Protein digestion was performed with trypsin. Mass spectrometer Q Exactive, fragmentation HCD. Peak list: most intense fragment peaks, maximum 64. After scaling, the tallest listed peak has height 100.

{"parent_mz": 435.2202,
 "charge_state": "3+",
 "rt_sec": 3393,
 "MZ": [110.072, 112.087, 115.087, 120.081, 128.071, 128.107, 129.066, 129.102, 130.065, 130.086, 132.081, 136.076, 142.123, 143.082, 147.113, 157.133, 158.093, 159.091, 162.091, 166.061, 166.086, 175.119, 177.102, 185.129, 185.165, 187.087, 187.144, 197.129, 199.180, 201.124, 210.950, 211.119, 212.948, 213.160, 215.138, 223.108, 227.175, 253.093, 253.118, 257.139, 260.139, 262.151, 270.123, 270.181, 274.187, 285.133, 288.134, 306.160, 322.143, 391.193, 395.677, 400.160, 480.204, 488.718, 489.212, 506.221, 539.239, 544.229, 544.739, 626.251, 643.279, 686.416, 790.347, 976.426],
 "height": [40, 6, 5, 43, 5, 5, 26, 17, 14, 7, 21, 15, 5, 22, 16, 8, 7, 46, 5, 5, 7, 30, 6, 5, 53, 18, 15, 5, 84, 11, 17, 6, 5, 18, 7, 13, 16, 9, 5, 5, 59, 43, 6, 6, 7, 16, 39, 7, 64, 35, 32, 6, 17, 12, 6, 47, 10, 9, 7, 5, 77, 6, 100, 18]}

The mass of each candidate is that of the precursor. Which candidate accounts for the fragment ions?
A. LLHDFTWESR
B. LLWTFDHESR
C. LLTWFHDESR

C, that is, LLTWFHDESR. For the b and y ions, the match counts are 5 for A, 9 for B and 12 for C.

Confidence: 99%
Ions assigned: imm(H) (110.07), imm(R-NH3) (112.09), imm(F) (120.08), y1-NH3 (158.09), imm(W) (159.09), y1 (175.12), int. LT-CO (187.14), int. LT-H2O (197.13), a2 (199.18), int. LT (215.14), b2 (227.18), int. HD (253.09), int. FH-CO (257.14), int. TW-CO (260.14), y2 (262.15), int. TW-H2O (270.12), int. FH (285.13), int. TW (288.13), y5²⁺ (322.14), y3 (391.19), y6²⁺ (395.68), int. FHD (400.16), y7-NH3²⁺ (480.20), y7²⁺ (488.72), y4 (506.22), y8²⁺ (539.24), y5-NH3 (626.25), y5 (643.28), y6 (790.35), y7 (976.43)